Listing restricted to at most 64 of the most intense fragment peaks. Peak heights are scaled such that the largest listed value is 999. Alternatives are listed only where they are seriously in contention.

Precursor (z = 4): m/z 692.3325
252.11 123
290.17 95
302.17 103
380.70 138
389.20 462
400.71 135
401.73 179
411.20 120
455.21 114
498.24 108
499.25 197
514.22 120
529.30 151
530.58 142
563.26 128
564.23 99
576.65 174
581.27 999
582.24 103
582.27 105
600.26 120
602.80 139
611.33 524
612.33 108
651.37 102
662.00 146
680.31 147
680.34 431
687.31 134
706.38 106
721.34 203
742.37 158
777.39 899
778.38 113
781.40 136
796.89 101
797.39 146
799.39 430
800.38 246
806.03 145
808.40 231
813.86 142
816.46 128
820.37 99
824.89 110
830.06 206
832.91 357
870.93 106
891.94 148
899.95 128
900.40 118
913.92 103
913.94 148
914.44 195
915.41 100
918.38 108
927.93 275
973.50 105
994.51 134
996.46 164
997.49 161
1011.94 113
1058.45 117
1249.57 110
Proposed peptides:
#1 NHFVIMGIDLWEHAYYPVYENR | 99%
Elemental formula: C130H180N32O34S
Explained intensity: 44%
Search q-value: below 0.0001
Measured neutral mass: 2765.301 Da
Residues the ladder does not order: N1-H2, F3-V4, D9-L10, W11-H13, A14-Y15, Y19-R22
Peak labels:
252.11	b2
389.20	y6^2+
498.24	b4
563.26	y4-18
581.27	y4
611.33	b5
680.34	y5
742.37	b6
777.39	y6
796.89	b13^2+
797.39	b13^2+ isotope
799.39	b7
813.86	y12^2+
913.94	b15^2+
914.44	b15^2+ isotope
927.93	y14^2+

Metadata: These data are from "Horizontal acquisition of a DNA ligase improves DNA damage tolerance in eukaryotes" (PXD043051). Sample organism: Adineta vaga. Conditions of this sample: material: whole animal soluble protein extract. For digestion, trypsin was used. Instrument for these spectra: timsTOF Pro.